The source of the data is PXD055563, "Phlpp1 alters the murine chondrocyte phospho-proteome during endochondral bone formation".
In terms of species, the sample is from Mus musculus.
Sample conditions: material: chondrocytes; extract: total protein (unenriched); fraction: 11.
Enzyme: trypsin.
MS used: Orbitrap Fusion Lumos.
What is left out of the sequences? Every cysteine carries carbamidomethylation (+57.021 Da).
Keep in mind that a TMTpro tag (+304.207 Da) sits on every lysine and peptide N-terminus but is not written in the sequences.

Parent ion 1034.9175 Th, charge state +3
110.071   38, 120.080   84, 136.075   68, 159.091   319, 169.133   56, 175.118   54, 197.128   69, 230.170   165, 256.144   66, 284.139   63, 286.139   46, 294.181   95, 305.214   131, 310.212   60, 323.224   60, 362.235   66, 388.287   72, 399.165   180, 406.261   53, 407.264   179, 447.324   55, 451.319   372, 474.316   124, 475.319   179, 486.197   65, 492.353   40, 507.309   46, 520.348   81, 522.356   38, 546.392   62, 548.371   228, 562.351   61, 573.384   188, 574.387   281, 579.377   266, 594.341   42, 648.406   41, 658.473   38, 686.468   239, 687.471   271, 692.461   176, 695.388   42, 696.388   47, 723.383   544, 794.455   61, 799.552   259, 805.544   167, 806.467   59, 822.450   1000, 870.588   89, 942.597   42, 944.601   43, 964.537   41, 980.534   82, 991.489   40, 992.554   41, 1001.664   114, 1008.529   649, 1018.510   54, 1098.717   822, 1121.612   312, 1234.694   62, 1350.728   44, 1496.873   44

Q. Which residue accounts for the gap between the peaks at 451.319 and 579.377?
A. They sit 128.058 apart, and that matches glutamine (Q) (residue mass 128.059).

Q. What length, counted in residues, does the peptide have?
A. Residue count: 22.

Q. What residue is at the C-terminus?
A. K, lysine.

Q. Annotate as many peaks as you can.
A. y1 +K = 451.319; y2 +Q = 579.377; y3 +I = 692.461; y4 +L = 805.544; y6 +PV = 1001.664; y7 +P = 1098.717; y10 +PWD = 1496.873; b1 +T = 406.261; b2 +T = 507.309; b3 +S = 594.341; b4 +E = 723.383; b5 +V = 822.450; b6 +W = 1008.529; b7 +L = 1121.612; b8 +I = 1234.694; y2-NH3 = 562.351; a4 = 695.388; a5 = 794.455; a6 = 980.534; PV-CO internal = 169.133; PV internal = 197.128; PW-CO internal = 256.144; PW internal = 284.139; IDG internal = 286.139; PPV internal = 294.181; PVL internal = 310.212; PWD internal = 399.165; PPVL internal = 407.264; SPWD internal = 486.197; PPVLI internal = 520.348; PPVLIQ internal = 648.406; imm. W = 159.091; cleaved tag = 305.214

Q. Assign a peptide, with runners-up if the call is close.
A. TTSEVWLIDGLSPWDPPVLIQK
Probability: 0.99
Alternatives: none close

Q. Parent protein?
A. Prolyl endopeptidase-like (Prepl, Q8C167), residues 271 to 292.

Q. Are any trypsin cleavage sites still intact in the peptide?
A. None.